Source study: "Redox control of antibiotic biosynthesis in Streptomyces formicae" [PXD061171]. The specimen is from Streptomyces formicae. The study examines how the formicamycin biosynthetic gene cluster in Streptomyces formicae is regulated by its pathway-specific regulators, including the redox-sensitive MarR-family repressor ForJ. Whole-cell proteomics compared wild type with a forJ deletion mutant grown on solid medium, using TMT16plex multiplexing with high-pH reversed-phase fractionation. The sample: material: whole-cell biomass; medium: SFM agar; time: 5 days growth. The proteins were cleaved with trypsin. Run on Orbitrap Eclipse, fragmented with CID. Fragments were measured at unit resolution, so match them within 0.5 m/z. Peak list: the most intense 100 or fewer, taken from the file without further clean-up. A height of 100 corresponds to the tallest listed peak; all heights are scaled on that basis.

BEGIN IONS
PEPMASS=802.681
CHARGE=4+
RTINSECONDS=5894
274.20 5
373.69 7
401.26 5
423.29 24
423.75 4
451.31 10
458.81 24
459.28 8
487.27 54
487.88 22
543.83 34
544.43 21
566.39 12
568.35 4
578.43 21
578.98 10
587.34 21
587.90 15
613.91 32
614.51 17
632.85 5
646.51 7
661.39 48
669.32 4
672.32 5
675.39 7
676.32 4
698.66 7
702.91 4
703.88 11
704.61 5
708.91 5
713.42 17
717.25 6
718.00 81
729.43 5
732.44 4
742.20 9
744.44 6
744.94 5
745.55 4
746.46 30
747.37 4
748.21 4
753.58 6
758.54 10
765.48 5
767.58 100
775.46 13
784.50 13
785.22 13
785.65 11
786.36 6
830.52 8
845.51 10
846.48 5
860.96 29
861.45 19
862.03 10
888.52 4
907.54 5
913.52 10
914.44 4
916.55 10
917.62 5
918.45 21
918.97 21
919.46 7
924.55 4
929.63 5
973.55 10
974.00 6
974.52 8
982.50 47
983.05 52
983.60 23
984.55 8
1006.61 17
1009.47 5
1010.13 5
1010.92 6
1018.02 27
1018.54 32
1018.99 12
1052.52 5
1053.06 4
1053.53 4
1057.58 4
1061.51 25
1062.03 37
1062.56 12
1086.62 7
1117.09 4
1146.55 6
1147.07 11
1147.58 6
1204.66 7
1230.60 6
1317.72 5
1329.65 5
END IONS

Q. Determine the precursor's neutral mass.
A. M = (m/z − 1.00728) × 4 = 3206.695 Da.

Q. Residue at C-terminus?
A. It is lysine (K).

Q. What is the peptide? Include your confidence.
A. (tmtpro)-ADIAAVAGLSAQDPQVGELIAEAM(ox)DK(tmtpro)
Confidence: 0.99

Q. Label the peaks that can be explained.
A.
m/z 487.27: b8^2+
m/z 982.50: y15^2+
m/z 1062.03: y17^2+
m/z 543.83: b9^2+
m/z 746.46: b5
m/z 860.96: y13^2+
m/z 1018.02: y16^2+
m/z 918.45: y14^2+
m/z 713.42: y3
m/z 784.50: y4
m/z 566.39: y2
m/z 1147.07: y19^2+
m/z 451.31: y1
m/z 845.51: b6
m/z 916.55: b7
m/z 913.52: y5
m/z 973.55: b8
m/z 675.39: b4
m/z 1086.62: b9
m/z 744.44: b13^2+
m/z 846.48: b6 isotope
m/z 917.62: b7 isotope
m/z 914.44: y5 isotope
m/z 747.37: b5 isotope

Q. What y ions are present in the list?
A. y1, y2, y3, y4, y5, y13, y14, y15, y16, y17 and y19.

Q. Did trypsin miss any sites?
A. None.